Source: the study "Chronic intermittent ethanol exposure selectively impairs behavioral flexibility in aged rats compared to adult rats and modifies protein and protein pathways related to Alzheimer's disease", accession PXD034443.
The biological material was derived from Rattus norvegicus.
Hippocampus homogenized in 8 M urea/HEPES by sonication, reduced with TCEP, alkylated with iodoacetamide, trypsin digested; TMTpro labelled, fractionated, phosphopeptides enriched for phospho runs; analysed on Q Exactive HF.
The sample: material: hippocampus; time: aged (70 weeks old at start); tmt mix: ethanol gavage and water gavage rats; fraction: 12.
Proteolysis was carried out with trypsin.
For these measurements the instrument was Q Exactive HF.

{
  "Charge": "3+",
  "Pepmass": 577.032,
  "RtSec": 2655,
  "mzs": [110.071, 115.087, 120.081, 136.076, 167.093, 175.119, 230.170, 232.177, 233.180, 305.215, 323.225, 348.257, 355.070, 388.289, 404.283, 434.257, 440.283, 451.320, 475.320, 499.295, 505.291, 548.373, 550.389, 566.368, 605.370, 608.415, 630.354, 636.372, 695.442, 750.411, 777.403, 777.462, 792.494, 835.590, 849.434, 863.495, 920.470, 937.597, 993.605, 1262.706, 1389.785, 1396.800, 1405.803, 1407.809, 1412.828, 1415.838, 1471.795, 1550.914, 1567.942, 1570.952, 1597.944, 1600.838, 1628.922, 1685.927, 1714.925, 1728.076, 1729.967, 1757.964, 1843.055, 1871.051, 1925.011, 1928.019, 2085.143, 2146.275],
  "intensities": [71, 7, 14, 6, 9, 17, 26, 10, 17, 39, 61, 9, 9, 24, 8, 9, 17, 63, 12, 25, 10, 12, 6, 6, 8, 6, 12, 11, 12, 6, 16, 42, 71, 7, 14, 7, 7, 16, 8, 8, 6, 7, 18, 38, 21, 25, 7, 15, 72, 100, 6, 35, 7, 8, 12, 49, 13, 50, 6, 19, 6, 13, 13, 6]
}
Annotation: 792.494 y4, 451.320 y1, 305.215 intact tag, 937.597 b3, 120.081 F immonium, 695.442 y3, 505.291 b2, 434.257 b1
Peptide: (+304.21)-EAK(+304.21)PPFK(+304.21)
P(correct): 98%
Modified residues: a TMTpro tag on the N-terminus, a TMTpro tag on K3 and a TMTpro tag on K7; Elemental formula: C63[13C]21H136N12[15N]6O19; Intensity explained: 18%; Backbone bonds with an ion: 5 of 6; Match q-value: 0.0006; Species: Rattus norvegicus